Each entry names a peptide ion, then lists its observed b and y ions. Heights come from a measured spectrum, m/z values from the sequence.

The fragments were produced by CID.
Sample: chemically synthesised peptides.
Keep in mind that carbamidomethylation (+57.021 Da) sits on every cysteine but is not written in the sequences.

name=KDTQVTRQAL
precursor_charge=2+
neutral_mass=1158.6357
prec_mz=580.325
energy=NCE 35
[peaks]
- 572.304=1000 <b(5)>
- 514.778=510 <b(9)^2>
- 1031.548=480 <y(9)>
- 916.521=440 <y(8)>
- 479.259=280 <b(8)^2>
- 687.415=280 <y(6)>
- 588.346=260 <y(5)>
- 815.473=170 <y(7)>
- 487.299=160 <y(4)>
- 829.453=110 <b(7)>
- 244.129=80 <b(2)>
- 473.235=80 <b(4)>
- 516.278=80 <y(9)^2>
- 673.352=80 <b(6)>
- 345.177=40 <b(3)>
- 957.511=40 <b(8)>
- 408.240=30 <y(7)^2>
- 415.230=30 <b(7)^2>
- 1028.548=10 <b(9)>

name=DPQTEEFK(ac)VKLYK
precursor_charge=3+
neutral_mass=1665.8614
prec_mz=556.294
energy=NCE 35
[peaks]
- 663.869=1000 <y(10)^2>
- 727.898=946 <y(11)^2>
- 484.302=446 <y(7)^2>
- 548.824=393 <y(8)^2>
- 613.345=393 <y(9)^2>
- 410.768=143 <y(6)^2>
- 442.193=143 <b(4)>
- 213.087=125 <b(2)>
- 341.146=89 <b(3)>
- 650.424=89 <y(5)>
- 760.885=89 <b(12)^2>
- 423.260=71 <y(3)>
- 509.230=71 <b(8)^2>
- 700.278=71 <b(6)>
- 679.354=54 <b(11)^2>
- 776.424=54 <y(12)^2>
- 310.176=36 <y(2)>
- 325.715=36 <y(5)^2>
- 276.181=18 <y(4)^2>
- 571.236=18 <b(5)>
- 820.529=18 <y(6)>
- 847.347=18 <b(7)>
- 1017.452=18 <b(8)>
- 1116.521=18 <b(9)>

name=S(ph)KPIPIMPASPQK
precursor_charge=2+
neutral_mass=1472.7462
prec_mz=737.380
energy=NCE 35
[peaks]
- 968.523=1000 <y(9)>
- 1178.660=980 <y(11)>
- 627.346=510 <y(6)>
- 1081.607=460 <y(10)>
- 758.387=310 <y(7)>
- 589.834=270 <y(11)^2>
- 653.881=270 <y(12)^2>
- 847.415=220 <b(7)>
- 484.765=110 <y(9)^2>
- 506.237=100 <b(4)>
- 372.224=90 <y(3)>
- 296.101=80 <b(2)>
- 600.298=70 <b(11)^2>
- 1327.648=70 <b(12)>
- 1102.537=60 <b(10)>
- 530.293=40 <y(5)>
- 716.374=40 <b(6)>
- 275.171=30 <y(2)>
- 379.697=30 <y(7)^2>
- 459.256=30 <y(4)>
- 508.256=30 <b(9)^2>
- 541.307=30 <y(10)^2>
- 603.290=30 <b(5)>
- 871.471=30 <y(8)>
- 1015.505=30 <b(9)>
- 393.153=20 <b(3)>
- 1199.589=20 <b(11)>

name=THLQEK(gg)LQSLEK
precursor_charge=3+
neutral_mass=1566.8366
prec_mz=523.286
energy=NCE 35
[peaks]
- 604.330=1000 <y(5)>
- 717.414=750 <y(6)>
- 476.271=730 <y(4)>
- 665.372=720 <y(10)^2>
- 480.257=700 <b(4)>
- 609.299=510 <b(5)>
- 426.222=440 <b(6)^2>
- 482.764=420 <b(7)^2>
- 711.373=390 <b(11)^2>
- 239.114=290 <b(2)>
- 646.852=280 <b(10)^2>
- 546.793=260 <b(8)^2>
- 352.198=200 <b(3)>
- 389.239=200 <y(3)>
- 608.830=170 <y(9)^2>
- 276.155=150 <y(2)>
- 359.211=150 <y(6)^2>
- 590.309=150 <b(9)^2>
- 544.801=120 <y(8)^2>
- 195.123=100 <y(3)^2>
- 733.902=100 <y(11)^2>
- 851.437=100 <b(6)>
- 240.632=50 <b(4)^2>
- 959.552=50 <y(7)>
- 964.521=40 <b(7)>
- 302.669=30 <y(5)^2>
- 305.153=30 <b(5)^2>
- 1088.595=10 <y(8)>
- 1092.580=10 <b(8)>

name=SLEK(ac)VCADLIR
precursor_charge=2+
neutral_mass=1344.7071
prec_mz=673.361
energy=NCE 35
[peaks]
- 747.382=1000 <y(6)>
- 846.450=550 <y(7)>
- 573.303=380 <y(9)^2>
- 599.340=370 <b(5)>
- 500.271=250 <b(4)>
- 516.314=220 <y(4)>
- 587.351=190 <y(5)>
- 1171.603=190 <b(10)>
- 1016.556=180 <y(8)>
- 288.203=110 <y(2)>
- 401.287=110 <y(3)>
- 830.408=110 <b(7)>
- 1058.519=110 <b(9)>
- 508.781=90 <y(8)^2>
- 300.174=80 <b(5)^2>
- 759.371=80 <b(6)>
- 945.435=80 <b(8)>
- 1145.598=80 <y(9)>
- 330.166=30 <b(3)>
- 201.123=20 <b(2)>
- 423.729=10 <y(7)^2>
- 629.845=10 <y(10)^2>

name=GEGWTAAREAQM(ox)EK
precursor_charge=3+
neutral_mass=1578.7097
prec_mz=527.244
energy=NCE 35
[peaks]
- 697.330=1000 <y(12)^2>
- 575.780=650 <y(10)^2>
- 515.241=190 <b(10)^2>
- 668.819=170 <y(11)^2>
- 187.071=100 <b(2)>
- 430.172=90 <b(4)>
- 489.737=90 <y(8)^2>
- 454.219=40 <y(7)^2>
- 244.093=30 <b(3)>
- 717.309=30 <b(13)^2>
- 415.201=20 <b(8)^2>
- 551.249=20 <y(4)>
- 751.329=20 <y(6)>
- 602.257=10 <b(6)>
- 622.286=10 <y(5)>
- 673.294=10 <b(7)>

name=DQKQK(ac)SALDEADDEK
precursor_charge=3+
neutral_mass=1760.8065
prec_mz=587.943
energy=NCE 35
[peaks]
- 821.316=1000 <y(7)>
- 471.256=690 <b(8)^2>
- 759.868=550 <y(13)^2>
- 528.770=490 <b(9)^2>
- 577.246=390 <y(5)>
- 934.400=360 <y(8)>
- 706.289=350 <y(6)>
- 414.714=280 <b(7)^2>
- 828.421=230 <b(7)>
- 743.836=210 <b(13)^2>
- 506.209=190 <y(4)>
- 467.704=170 <y(8)^2>
- 628.810=140 <b(11)^2>
- 670.352=110 <b(5)>
- 244.093=90 <b(2)>
- 379.196=90 <b(6)^2>
- 1005.437=90 <y(9)>
- 276.155=80 <y(2)>
- 335.680=80 <b(5)^2>
- 503.222=80 <y(9)^2>
- 808.358=80 <b(14)^2>
- 411.162=70 <y(7)^2>
- 546.738=70 <y(10)^2>
- 631.791=70 <y(11)^2>
- 686.323=70 <b(12)^2>
- 757.384=70 <b(6)>
- 1092.469=70 <y(10)>
- 391.182=60 <y(3)>
- 941.505=60 <b(8)>
- 500.246=50 <b(4)>
- 695.820=30 <y(12)^2>
- 372.188=20 <b(3)>
- 1056.532=20 <b(9)>
- 353.648=10 <y(6)^2>
- 593.291=10 <b(10)^2>

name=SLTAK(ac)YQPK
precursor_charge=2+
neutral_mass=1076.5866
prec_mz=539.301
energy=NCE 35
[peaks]
- 439.243=1000 <y(7)^2>
- 877.478=820 <y(7)>
- 244.166=250 <y(2)>
- 834.436=200 <b(7)>
- 705.393=190 <y(5)>
- 776.430=180 <y(6)>
- 201.123=170 <b(2)>
- 706.377=160 <b(6)>
- 931.488=150 <b(8)>
- 372.224=130 <y(3)>
- 495.785=120 <y(8)^2>
- 466.248=100 <b(8)^2>
- 417.721=90 <b(7)^2>
- 302.171=80 <b(3)>
- 353.692=60 <b(6)^2>
- 268.147=50 <y(4)^2>
- 353.200=50 <y(5)^2>
- 373.208=50 <b(4)>
- 388.719=40 <y(6)^2>
- 272.160=30 <b(5)^2>
- 535.287=10 <y(4)>

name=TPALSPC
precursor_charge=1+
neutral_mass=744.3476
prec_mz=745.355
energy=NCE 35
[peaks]
- 470.261=1000 <b(5)>
- 276.101=480 <y(2)>
- 363.133=350 <y(3)>
- 383.229=100 <b(4)>
- 270.145=50 <b(3)>
- 567.314=40 <b(6)>
- 476.217=30 <y(4)>
- 644.307=30 <y(6)>
- 547.254=20 <y(5)>

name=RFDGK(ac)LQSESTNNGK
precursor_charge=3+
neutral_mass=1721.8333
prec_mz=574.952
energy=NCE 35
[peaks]
- 552.278=1000 <b(9)^2>
- 620.300=960 <y(6)>
- 487.756=750 <b(8)^2>
- 646.331=740 <b(5)>
- 836.374=720 <y(8)>
- 444.240=590 <b(7)^2>
- 749.342=520 <y(7)>
- 788.871=520 <b(14)^2>
- 759.415=420 <b(6)>
- 887.473=390 <b(7)>
- 539.262=350 <y(10)^2>
- 419.204=340 <b(3)>
- 380.211=330 <b(6)^2>
- 760.360=330 <b(13)^2>
- 533.268=320 <y(5)>
- 482.720=310 <y(9)^2>
- 595.794=290 <b(10)^2>
- 432.220=260 <y(4)>
- 323.669=200 <b(5)^2>
- 964.433=160 <y(9)>
- 418.691=150 <y(8)^2>
- 318.177=80 <y(3)>
- 476.225=80 <b(4)>
- 703.339=80 <b(12)^2>
- 375.175=70 <y(7)^2>
- 710.339=60 <y(13)^2>
- 974.505=60 <b(8)>
- 304.177=50 <b(2)>
- 204.134=40 <y(2)>
- 310.654=40 <y(6)^2>
- 624.315=40 <y(11)^2>
- 652.826=30 <y(12)^2>
- 1103.548=30 <b(9)>
- 216.614=20 <y(4)^2>
- 238.616=20 <b(4)^2>
- 1077.517=20 <y(10)>
- 267.138=10 <y(5)^2>
- 783.873=10 <y(14)^2>

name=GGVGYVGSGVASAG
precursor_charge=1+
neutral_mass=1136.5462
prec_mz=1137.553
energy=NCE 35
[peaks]
- 1062.521=1000 <b(13)>
- 904.452=468 <b(11)>
- 991.484=392 <b(12)>
- 833.415=367 <b(10)>
- 605.289=291 <y(8)>
- 704.357=190 <y(9)>
- 924.442=101 <y(11)>
- 734.347=63 <b(9)>
- 867.421=63 <y(10)>
- 1023.511=51 <y(12)>
- 533.272=38 <b(6)>
- 548.267=38 <y(7)>
- 677.325=38 <b(8)>
- 590.293=13 <b(7)>

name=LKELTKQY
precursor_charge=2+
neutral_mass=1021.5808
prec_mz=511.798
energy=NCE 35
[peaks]
- 781.409=1000 <y(6)>
- 455.256=360 <y(7)^2>
- 652.366=290 <y(5)>
- 713.456=290 <b(6)>
- 421.261=270 <b(7)^2>
- 242.186=240 <b(2)>
- 539.282=200 <y(4)>
- 371.229=180 <b(3)>
- 293.184=140 <b(5)^2>
- 438.235=140 <y(3)>
- 484.313=110 <b(4)>
- 310.140=90 <y(2)>
- 585.361=90 <b(5)>
- 841.514=80 <b(7)>
- 182.081=60 <y(1)>
- 909.504=20 <y(7)>
- 326.687=10 <y(5)^2>
- 357.231=10 <b(6)^2>

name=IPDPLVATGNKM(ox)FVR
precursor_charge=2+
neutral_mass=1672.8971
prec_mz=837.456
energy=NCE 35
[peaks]
- 674.874=1000 <y(12)^2>
- 1039.535=290 <y(9)>
- 780.914=261 <y(14)^2>
- 968.498=130 <y(8)>
- 732.387=116 <y(13)^2>
- 635.376=87 <b(6)>
- 867.451=87 <y(7)>
- 807.461=72 <b(8)>
- 1138.604=72 <y(10)>
- 423.224=58 <b(4)>
- 700.866=58 <b(13)^2>
- 1348.741=58 <y(12)>
- 326.171=43 <b(3)>
- 569.805=43 <y(10)^2>
- 810.429=43 <y(6)>
- 536.308=29 <b(5)>
- 568.291=29 <y(4)>
- 706.413=29 <b(7)>
- 1463.767=29 <y(13)>
- 1499.793=29 <b(14)>
- 421.256=14 <y(3)>
- 696.386=14 <y(5)>
- 1106.620=14 <b(11)>